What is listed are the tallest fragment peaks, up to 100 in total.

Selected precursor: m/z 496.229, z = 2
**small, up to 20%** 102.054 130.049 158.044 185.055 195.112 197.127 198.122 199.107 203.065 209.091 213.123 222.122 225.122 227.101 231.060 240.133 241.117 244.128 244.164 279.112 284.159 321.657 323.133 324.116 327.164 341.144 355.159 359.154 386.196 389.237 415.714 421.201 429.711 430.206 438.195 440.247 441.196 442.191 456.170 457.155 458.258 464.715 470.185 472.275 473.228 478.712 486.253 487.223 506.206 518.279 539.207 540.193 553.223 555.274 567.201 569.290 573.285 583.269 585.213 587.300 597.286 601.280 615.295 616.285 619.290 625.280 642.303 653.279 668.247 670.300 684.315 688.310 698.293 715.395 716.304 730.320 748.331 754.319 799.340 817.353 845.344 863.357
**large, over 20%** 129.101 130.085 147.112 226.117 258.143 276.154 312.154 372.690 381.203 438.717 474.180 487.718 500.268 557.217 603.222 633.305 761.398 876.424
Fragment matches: 147.112 y(1) +K; 276.154 y(2) +E; 389.237 y(3) +I; 518.279 y(4) +T(+27.99); 633.305 y(5) +D; 761.398 y(6) +K; 381.203 y(6)(2+); 876.424 y(7) +D; 438.717 y(7)(2+); 231.060 b(2) +DD; 359.154 b(3) +K; 474.180 b(4) +D; 603.222 b(5) +T(+27.99); 716.304 b(6) +I; 845.344 b(7) +E; 129.101 y(1)-H2O; 130.085 y(1)-NH3; 258.143 y(2)-H2O; 500.268 y(4)-H2O; 615.295 y(5)-H2O; 372.690 y(6)-NH3(2+); 429.711 y(7)-H2O(2+); 430.206 y(7)-NH3(2+); 341.144 b(3)-H2O; 456.170 b(4)-H2O; 457.155 b(4)-NH3; 585.213 b(5)-H2O; 698.293 b(6)-H2O; 203.065 a(2); 688.310 a(6); 817.353 a(7); 487.223 precursor-H2O(2+); 487.718 precursor-NH3(2+); 244.128 int. DK; 486.253 int. KDT(+27.99)I; 102.054 Imm-E
ID: DDKDT(+27.99)IEK (very likely, 90%)
Mods: formylation on T5 | Chemical formula: C40H66N10O19 | Calculated mass: 990.4506 Da | Bond coverage: 7 of 7 | Observed mass: 990.443 Da | Order not shown by the fragments: none

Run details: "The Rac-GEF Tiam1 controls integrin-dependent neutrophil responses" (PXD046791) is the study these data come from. Material from Mus musculus was analysed. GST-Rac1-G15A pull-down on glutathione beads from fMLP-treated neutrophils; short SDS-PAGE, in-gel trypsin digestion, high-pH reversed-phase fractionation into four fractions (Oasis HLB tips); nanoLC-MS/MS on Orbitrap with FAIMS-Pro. The sample: material: neutrophils; treatment: fMLP; bait GST-Rac1-G15A; extract: GST-Rac1-G15A pull-down, high-pH reversed-phase fractions. The enzyme used for digestion was trypsin. Measured on Orbitrap Fusion Lumos (HCD).